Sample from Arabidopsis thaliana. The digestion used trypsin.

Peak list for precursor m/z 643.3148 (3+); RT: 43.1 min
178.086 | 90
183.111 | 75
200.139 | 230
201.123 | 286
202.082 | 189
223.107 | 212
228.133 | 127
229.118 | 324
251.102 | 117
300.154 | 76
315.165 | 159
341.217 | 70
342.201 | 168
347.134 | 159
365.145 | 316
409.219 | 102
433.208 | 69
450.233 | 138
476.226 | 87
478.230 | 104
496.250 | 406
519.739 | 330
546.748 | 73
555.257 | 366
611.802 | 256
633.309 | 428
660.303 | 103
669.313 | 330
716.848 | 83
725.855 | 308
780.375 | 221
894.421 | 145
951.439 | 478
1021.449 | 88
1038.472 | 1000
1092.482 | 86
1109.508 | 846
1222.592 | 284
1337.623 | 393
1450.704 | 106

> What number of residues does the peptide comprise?
Residue count: 17.

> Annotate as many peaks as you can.
409.22,y3 +FSR
496.25,y4 +S
633.31,y5 +H
780.38,y6 +F
894.42,y7 +N
951.44,y8 +G
476.23,y8^2
1038.47,y9 +S
519.74,y9^2
1109.51,y10 +A
555.26,y10^2
1222.59,y11 +L
611.80,y11^2
1337.62,y12 +D
669.31,y12^2
1450.70,y13 +L
725.86,y13^2
251.10,b2 +YS
365.15,b3 +N
478.23,b4 +L
716.85,b13^2
1021.45,y9-NH3
1092.48,y10-NH3
546.75,y10-NH3^2
660.30,y12-H2O^2
347.13,b3-H2O
223.11,a2
450.23,a4
200.14,NL-CO internal
201.12,LD-CO internal
202.08,SN internal
228.13,NL internal
229.12,LD internal
300.15,DLA internal
315.17,SNL internal
341.22,NLL internal
342.20,LLD internal

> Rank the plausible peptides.
YSNLLDLASGNFHSFSR [firm, 99%]

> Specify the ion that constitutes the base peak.
m/z 1038.472: y9, the last 9 residues (SGNFHSFSR), charge 1+.

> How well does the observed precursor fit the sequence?
The calculated m/z is 643.3148, so the error is +0.1 ppm.